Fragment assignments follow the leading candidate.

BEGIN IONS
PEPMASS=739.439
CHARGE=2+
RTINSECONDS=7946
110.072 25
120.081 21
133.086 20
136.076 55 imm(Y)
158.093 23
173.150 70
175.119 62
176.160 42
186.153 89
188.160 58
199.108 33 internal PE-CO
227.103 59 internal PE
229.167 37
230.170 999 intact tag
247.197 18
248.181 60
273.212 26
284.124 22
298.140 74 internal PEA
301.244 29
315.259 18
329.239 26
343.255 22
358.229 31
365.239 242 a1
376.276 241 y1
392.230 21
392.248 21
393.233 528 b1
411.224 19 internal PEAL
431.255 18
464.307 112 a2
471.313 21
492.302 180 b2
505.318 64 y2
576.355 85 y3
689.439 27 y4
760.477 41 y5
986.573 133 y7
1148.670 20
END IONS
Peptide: [TMT6plex]-YVPEALAEK[TMT6plex]
Match probability: 99%
Elemental formula: C63[13C]8H114N12[15N]2O19
Matched intensity: 78%
Backbone bonds with an ion: 7 of 8
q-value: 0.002
Observed mass: 1476.863 Da

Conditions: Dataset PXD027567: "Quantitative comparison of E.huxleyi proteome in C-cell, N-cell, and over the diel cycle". Source organism: Emiliania huxleyi. Proteins were cut into peptides with trypsin. Instrument: Q Exactive HF, HCD.